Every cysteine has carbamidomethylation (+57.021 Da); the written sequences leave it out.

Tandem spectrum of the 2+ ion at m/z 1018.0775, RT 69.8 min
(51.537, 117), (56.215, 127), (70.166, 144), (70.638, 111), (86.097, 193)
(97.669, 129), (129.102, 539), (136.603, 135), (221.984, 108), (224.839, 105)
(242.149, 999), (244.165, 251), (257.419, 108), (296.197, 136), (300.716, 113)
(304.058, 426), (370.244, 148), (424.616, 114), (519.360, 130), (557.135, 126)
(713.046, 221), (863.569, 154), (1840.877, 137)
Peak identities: 244.165 -> y2 +PK; 242.149 -> b2 +LQ; 370.244 -> b3 +K; 863.569 -> b8; 129.102 -> y1-H2O; 296.197 -> int(PVV); 86.097 -> immonium L/I
Potential peptides:
1. LQKPVVVVTITDGSPAGEPK - 0.60
Observed mass: 2034.140 Da

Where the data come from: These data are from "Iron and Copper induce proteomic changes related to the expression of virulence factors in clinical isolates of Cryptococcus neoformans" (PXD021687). The sample is from Cryptococcus neoformans VNI. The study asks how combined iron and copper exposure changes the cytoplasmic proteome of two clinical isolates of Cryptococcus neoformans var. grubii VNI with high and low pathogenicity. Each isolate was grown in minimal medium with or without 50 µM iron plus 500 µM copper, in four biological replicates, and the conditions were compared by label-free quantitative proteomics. Sample details: strain: clinical isolate 2807 (VNI); material: cytoplasmic protein extract of yeast cells; medium: minimal medium. Protease: trypsin. Data acquired on Q Exactive HF.